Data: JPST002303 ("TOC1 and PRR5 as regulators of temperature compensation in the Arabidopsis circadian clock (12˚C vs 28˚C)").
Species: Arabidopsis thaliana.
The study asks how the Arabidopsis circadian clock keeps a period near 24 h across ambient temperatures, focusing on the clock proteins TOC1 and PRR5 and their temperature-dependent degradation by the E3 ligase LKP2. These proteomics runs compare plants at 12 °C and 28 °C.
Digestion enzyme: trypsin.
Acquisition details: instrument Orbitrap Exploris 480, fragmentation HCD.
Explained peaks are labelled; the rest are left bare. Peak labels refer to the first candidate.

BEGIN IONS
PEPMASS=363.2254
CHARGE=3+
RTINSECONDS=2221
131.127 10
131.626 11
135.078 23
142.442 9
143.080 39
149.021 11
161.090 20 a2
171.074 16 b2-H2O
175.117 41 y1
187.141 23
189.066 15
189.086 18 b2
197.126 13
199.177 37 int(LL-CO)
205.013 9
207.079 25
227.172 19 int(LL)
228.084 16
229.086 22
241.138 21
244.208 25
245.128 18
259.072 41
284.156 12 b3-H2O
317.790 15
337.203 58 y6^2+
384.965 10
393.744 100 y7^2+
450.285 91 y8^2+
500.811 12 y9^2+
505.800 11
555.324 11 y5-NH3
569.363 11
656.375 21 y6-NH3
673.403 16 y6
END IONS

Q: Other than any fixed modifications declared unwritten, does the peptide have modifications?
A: Modifications to report: none.

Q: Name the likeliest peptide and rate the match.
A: STLLTAIGRR
Estimated confidence: firm
Could also be: none